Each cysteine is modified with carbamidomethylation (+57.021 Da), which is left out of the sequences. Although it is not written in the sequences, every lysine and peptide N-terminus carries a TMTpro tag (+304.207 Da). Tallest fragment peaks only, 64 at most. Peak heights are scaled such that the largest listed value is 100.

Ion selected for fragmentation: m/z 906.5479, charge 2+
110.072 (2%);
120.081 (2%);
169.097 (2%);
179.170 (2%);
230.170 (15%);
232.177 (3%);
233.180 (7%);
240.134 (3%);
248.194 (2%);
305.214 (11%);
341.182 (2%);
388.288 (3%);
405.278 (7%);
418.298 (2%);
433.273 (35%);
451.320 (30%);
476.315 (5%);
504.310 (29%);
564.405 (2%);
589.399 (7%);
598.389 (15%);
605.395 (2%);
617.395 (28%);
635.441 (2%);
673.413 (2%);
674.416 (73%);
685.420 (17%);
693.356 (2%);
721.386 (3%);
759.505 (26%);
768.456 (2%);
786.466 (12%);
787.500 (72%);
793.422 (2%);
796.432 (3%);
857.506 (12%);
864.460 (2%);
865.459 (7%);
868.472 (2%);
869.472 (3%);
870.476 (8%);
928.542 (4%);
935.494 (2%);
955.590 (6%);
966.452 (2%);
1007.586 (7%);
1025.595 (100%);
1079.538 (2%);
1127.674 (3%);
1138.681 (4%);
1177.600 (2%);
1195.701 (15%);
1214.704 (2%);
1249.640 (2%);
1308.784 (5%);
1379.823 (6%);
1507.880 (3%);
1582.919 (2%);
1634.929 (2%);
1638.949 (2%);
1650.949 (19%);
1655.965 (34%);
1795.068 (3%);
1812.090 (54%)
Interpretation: QALGIPAATSFK
Confidence: secure, 99%
PTMs: only the fixed ones
Monoisotopic mass: 1811.0802 Da
Precursor mass error: +0.6 ppm
Share of listed intensity explained: 80%
Bonds covered: 11 of 11
Protein match: Bifunctional purine biosynthesis protein ATIC (ATIC, A0A9F2KUK7)
Location: 262-273
Stretches of unproven order: none
Peak identities:
mz,ion
120.08,Imm-F
169.10,PA internal
240.13,PAA internal
305.21,intact tag
341.18,PAAT internal
405.28,a1+
433.27,b1+
451.32,y1+
476.32,a2+
504.31,b2+
589.40,a3+
598.39,y2+
617.40,b3+
674.42,b4+
685.42,y3+
759.51,a5+
768.46,y4-H2O+
786.47,y4+
787.50,b5+
857.51,y5+
928.54,y6+
955.59,b7+
1007.59,y7-H2O+
1025.60,y7+
1127.67,b9+
1138.68,y8+
1195.70,y9+
1214.70,b10+
1308.78,y10+
1379.82,y11+
1812.09,precursor+

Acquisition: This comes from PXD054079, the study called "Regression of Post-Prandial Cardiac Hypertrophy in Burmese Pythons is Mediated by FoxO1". Species of origin: Python bivittatus. Sample details: material: heart ventricle tissue; mixed: pooled feeding timepoints (TMT multiplex). Digested with trypsin. Measurements were performed with Q Exactive HF-X as the instrument. Fragment peaks have been charge-reduced to 1+ wherever their charge could be determined.